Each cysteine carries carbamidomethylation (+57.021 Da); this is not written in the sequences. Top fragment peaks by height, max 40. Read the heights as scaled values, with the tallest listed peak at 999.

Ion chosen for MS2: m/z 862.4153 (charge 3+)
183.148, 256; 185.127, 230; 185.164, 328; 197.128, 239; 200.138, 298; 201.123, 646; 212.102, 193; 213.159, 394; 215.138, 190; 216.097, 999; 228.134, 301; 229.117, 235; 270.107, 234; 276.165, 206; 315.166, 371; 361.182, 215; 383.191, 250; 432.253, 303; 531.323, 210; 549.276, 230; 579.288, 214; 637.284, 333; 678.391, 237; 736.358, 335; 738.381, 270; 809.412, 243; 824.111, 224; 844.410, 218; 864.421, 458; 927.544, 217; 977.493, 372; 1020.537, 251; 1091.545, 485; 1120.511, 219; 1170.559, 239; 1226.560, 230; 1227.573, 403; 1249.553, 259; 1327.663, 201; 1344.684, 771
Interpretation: SQVFSTYADNQPGVNIQVFEGER
Conf.: 90%
Mass error: +1.8 ppm | Explained intensity: 36% | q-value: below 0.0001 | Protein match: Heat shock protein 70 (Hsp70_2, B7G3Y2) | Taxon: Phaeodactylum tricornutum | Precursor neutral mass: 2584.224 Da
Interpreted peaks: 361.18 (y3); 637.28 (y5); 736.36 (y6); 864.42 (y7); 977.49 (y8); 1091.55 (y9); 1344.68 (y12); 216.10 (b2); 315.17 (b3); 1327.66 (y12-NH3)

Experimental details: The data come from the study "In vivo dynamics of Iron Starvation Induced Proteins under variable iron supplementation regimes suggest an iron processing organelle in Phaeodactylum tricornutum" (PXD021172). Source species: Phaeodactylum tricornutum. Recorded for this sample: material: cells. For digestion, trypsin was used. These spectra were measured on Q Exactive Plus.